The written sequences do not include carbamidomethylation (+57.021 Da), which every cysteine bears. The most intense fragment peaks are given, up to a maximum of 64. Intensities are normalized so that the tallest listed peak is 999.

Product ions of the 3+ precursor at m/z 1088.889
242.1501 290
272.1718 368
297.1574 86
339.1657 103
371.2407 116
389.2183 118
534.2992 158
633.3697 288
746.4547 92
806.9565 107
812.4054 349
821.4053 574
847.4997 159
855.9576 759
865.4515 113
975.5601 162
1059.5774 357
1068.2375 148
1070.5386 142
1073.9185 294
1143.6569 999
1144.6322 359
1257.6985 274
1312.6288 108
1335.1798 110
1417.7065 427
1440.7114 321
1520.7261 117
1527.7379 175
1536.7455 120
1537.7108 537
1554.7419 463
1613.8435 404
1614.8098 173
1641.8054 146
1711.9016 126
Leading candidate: QNLQITIRDENDNPPVCNPAQTIVYVPR
Reliability: 90%
Other contenders: -
Mods: only the fixed ones
Elemental formula: C140H226N42O46S
Backbone bonds with an ion: 13 of 27
Source protein: Uncharacterized protein (DPMN_050942, A0A9D4HLR2)
Location: 254-281
Taxon: Dreissena polymorpha
Precursor neutral mass: 3263.645 Da
Residues the ladder does not order: Q1-D12, P15-V16, P19-A20, P27-R28
What each peak is:
mz,ion
1143.6569,y10
855.9576,y15++
1537.7108,b13-NH3
1554.7419,b13
1417.7065,y12
1613.8435,y14
272.1718,y2
1440.7114,b12
242.1501,LQ internal
633.3697,y5
1257.6985,y11
975.5601,y8
847.4997,y7
534.2992,y4
1536.7455,b13-H2O
371.2407,y3
339.1657,b3-NH3
746.4547,y6
297.1574,PAQ internal

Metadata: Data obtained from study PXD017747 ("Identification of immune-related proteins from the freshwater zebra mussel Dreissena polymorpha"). The sample comes from Dreissena polymorpha. The protein sample was treated with trypsin for digestion. Data acquired on Q Exactive HF.